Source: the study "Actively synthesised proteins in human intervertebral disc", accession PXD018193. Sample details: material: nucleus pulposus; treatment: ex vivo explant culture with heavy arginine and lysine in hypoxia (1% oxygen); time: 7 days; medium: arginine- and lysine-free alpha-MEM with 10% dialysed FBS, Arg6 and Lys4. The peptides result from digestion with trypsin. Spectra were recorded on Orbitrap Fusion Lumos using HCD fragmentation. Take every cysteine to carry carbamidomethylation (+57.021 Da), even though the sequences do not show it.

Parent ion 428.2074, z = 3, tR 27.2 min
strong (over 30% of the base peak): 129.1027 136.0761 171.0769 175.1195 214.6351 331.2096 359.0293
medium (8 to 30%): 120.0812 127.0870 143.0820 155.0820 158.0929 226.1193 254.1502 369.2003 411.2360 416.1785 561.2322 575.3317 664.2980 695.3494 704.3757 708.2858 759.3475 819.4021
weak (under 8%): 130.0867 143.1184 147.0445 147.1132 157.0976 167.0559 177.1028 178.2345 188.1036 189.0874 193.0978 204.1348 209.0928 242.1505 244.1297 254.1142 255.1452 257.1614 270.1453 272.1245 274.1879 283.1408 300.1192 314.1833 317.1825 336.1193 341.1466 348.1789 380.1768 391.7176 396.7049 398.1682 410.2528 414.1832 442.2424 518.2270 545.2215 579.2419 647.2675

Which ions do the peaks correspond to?
y1 = 175.1195 | y2 = 274.1879 | y3 = 331.2096 | y4 2+ = 214.6351 | y5 = 575.3317 | y6 = 704.3757 | y7 = 819.4021 | b3 = 336.1193 | b5 = 579.2419 | b6 = 708.2858 | y1-NH3 = 158.0929 | y2-NH3 = 257.1614 | y3-NH3 = 314.1833 | y4-H2O = 410.2528 | y4-NH3 = 411.2360 | b5-H2O = 561.2322 | a2 = 193.0978 | internal PG-CO = 127.0870 | internal GV-CO = 129.1027 | internal PG = 155.0820 | internal GV = 157.0976 | internal DK = 244.1297 | internal PGV = 254.1502 | internal GDKD = 416.1785 | imm F = 120.0812 | imm Y = 136.0761

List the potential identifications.
YGDKDEFPGVR
Confidence in the match: 99%